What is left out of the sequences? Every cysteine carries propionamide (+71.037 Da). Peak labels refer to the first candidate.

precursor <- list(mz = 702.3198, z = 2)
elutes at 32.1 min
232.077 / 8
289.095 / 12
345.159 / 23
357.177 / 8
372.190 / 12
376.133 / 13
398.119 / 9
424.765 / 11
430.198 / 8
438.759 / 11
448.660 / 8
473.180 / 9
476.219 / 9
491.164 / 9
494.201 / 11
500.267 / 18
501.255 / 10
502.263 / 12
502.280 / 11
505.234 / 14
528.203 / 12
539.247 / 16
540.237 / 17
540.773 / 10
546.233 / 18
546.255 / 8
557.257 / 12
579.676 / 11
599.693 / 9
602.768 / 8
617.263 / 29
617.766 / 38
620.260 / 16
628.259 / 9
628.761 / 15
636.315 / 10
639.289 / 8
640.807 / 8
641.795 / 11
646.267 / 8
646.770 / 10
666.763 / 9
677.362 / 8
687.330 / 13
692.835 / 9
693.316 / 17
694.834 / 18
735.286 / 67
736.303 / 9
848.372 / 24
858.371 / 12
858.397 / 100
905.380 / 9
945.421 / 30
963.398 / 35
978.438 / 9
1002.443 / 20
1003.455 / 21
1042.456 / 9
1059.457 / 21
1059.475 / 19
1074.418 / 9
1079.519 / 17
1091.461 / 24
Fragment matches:
ion	m/z
GCG internal	289.10
b3	345.16
y4	500.27
b6	546.23
y11++	617.26
y11++ isotope	617.77
precursor-H2O++	693.32
y7	858.40
y8	945.42
y9	1002.44
y9 isotope	1003.46
y10-NH3	1042.46
y10	1059.48
Leading candidate: LGCGGSPCSPMPR [0.99]
Modified residues: only the fixed ones
Error: +6.8 ppm
Intensity explained: 35%
Backbone bonds with an ion: 6 of 12
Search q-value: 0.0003
Species: Homo sapiens
Stretches of unproven order: L1-G2, P7-S9, P10-R13

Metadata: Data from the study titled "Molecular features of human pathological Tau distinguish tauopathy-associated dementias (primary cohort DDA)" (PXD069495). Organism: Homo sapiens. Recorded for this sample: material: cerebral cortex; clinical group: chronic traumatic encephalopathy; extract: sarkosyl-insoluble fraction. Digestion: trypsin. Measurements were performed with timsTOF Pro as the instrument.